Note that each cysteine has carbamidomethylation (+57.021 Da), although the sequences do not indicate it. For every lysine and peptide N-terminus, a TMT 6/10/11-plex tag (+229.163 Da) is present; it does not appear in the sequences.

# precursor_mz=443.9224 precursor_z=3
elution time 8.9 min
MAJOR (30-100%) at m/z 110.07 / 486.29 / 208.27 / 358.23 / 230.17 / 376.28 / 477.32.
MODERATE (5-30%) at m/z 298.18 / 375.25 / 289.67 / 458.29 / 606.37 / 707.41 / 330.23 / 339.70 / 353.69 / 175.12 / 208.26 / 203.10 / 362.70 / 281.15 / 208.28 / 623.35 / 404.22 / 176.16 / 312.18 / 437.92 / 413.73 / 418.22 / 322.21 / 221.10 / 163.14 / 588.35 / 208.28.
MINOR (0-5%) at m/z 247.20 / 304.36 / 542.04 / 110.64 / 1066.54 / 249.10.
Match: QQHTETK - very strong, 99%
Modified residues: only the fixed ones; Chemical formula: C51[13C]8H98N14[15N]2O18; Monoisotopic mass: 1328.7454 Da; Precursor error: -0.0 ppm; Explained intensity: 66%; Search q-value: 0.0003; Protein's organism: Homo sapiens; Observed mass: 1328.745 Da; Order taken from the database: none
Peak identities: 110.07 -> immonium H, 230.17 -> intact tag, 312.18 -> b3²⁺, 330.23 -> a1, 353.69 -> b4-H2O²⁺, 358.23 -> b1, 362.70 -> b4²⁺, 376.28 -> y1, 413.73 -> y5-H2O²⁺, 418.22 -> b5-H2O²⁺, 437.92 -> p-H2O³⁺, 458.29 -> a2, 477.32 -> y2, 486.29 -> b2, 588.35 -> y3-H2O, 606.37 -> y3, 623.35 -> b3, 707.41 -> y4

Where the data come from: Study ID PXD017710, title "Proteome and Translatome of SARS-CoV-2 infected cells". Source species: Homo sapiens. Recorded for this sample: run type: fraction series; material: cells; fraction: 3. Digestion enzyme: trypsin. Mass spectrometer: Q Exactive HF. Fragmentation method: HCD.